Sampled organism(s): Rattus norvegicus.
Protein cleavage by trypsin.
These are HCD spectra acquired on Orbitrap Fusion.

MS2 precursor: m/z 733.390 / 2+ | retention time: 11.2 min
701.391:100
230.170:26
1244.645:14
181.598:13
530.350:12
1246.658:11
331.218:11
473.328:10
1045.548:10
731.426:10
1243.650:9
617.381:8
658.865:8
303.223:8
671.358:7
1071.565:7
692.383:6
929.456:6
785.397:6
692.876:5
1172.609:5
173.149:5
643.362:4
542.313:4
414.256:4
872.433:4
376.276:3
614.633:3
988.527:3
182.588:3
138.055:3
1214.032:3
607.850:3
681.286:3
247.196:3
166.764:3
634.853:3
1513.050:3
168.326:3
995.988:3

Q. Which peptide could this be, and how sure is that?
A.
  [TMT6plex]-TM[Oxidation]QENSGPK[TMT6plex] (prob. 99%)

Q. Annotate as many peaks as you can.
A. [(376.28, "y1"), (473.33, "y2"), (530.35, "y3"), (617.38, "y4"), (731.43, "y5"), (988.53, "y7"), (331.22, "b1"), (1071.57, "y8-CH4SO"), (414.26, "b2-CH4SO"), (542.31, "b3-CH4SO"), (671.36, "b4-CH4SO"), (785.40, "b5-CH4SO"), (872.43, "b6-CH4SO"), (929.46, "b7-CH4SO"), (303.22, "a1"), (701.39, "parent-CH4SO++"), (230.17, "cleaved tag")]

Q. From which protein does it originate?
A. Complement C1s subcomponent (C1s, Q6P6T1), residues 678 to 686.

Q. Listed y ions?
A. y1, y2, y3, y4, y5 and y7.

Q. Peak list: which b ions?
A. b1.

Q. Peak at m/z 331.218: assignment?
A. m/z 331.218 is assigned as b1, that is, the first residue (T), charge 1+.